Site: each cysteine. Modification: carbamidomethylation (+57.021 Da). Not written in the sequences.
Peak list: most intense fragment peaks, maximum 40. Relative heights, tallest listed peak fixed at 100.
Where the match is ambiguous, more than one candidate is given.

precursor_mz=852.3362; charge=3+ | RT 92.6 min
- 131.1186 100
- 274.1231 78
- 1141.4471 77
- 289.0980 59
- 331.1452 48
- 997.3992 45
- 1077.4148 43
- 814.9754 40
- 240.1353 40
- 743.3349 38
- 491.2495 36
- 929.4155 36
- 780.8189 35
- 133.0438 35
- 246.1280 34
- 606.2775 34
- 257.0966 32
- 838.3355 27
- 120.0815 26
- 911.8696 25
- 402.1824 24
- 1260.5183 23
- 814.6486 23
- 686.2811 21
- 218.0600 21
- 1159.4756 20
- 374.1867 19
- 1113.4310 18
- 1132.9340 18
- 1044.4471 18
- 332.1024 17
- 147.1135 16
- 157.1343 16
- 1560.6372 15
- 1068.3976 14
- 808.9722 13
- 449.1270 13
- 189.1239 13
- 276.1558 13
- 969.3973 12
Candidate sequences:
* LCGACGNFDGDQTN[Deamidated]DWHDSQEK	0.99
Cleavages seen: 16 of 21
From protein: IgGFc-binding protein (FCGBP, Q9Y6R7)
Species: Homo sapiens
Measured neutral mass: 2553.987 Da
Labelled peaks: 147.11 [y1]; 276.16 [y2]; 491.25 [y4]; 246.13 [y4^2]; 606.28 [y5]; 743.33 [y6]; 929.42 [y7]; 1044.45 [y8]; 1159.48 [y9]; 1260.52 [y10]; 1560.64 [y13]; 780.82 [y13^2]; 838.34 [y14^2]; 911.87 [y15^2]; 997.40 [y17^2]; 1077.41 [y18^2]; 1141.45 [y20^2]; 274.12 [b2]; 331.15 [b3]; 402.18 [b4]; 686.28 [y11-NH3^2]; 1132.93 [y20-NH3^2]; 374.19 [a4]; 218.06 [CG internal]; 289.10 [CGA internal]; 332.10 [CGN internal]; 449.13 [CGAC internal]; 120.08 [immonium F]; 133.04 [immonium C(cam)]

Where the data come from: Sample species: Homo sapiens. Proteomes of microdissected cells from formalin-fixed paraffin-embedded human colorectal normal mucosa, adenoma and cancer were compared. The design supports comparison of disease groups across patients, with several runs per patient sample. Cleavage enzyme: trypsin. Fragmentation was carried out by HCD.